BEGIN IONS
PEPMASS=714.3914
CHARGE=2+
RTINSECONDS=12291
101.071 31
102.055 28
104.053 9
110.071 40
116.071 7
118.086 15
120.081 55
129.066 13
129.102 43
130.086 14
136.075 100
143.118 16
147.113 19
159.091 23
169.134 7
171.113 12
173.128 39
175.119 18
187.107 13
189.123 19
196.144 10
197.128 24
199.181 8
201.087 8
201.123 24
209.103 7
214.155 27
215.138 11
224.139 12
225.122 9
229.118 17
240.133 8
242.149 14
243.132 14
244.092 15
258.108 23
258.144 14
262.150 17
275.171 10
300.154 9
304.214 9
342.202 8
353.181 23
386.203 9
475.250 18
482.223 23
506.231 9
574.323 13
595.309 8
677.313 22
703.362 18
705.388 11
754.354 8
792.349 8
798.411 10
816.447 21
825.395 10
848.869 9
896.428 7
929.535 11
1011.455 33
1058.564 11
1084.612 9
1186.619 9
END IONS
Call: QLQELLEVAEQK (99%)
Modifications: none; Error: +1.0 ppm; Matched intensity: 37%; Backbone bonds with an ion: 9 of 11; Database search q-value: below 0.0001; Protein match: PTPRF interacting protein alpha 4 (PPFIA4, F7FQE1); Measured neutral mass: 1426.768 Da
Identified fragments: 147.113 -> y_1 | 275.171 -> y_2 | 475.250 -> y_4 | 574.323 -> y_5 | 703.362 -> y_6 | 816.447 -> y_7 | 929.535 -> y_8 | 1058.564 -> y_9 | 1186.619 -> y_10 | 242.149 -> b_2 | 129.102 -> y_1-18 | 130.086 -> y_1-17 | 258.144 -> y_2-17 | 386.203 -> y_3-18 | 224.139 -> b_2-18 | 225.122 -> b_2-17 | 353.181 -> b_3-17 | 482.223 -> b_4-17 | 595.309 -> b_5-17 | 101.071 -> a_1 | 214.155 -> a_2 | 705.388 -> parent-18^2+ | 300.154 -> EVA internal | 342.202 -> LEV internal | 102.055 -> immonium E

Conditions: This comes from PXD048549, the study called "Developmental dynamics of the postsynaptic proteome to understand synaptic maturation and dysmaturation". The study covers Callithrix jacchus and Mus musculus. Experimental condition: health: normal; time: adult; extract: postsynaptic density fraction. The digestion used trypsin. Spectra were recorded on Q Exactive HF-X using HCD fragmentation.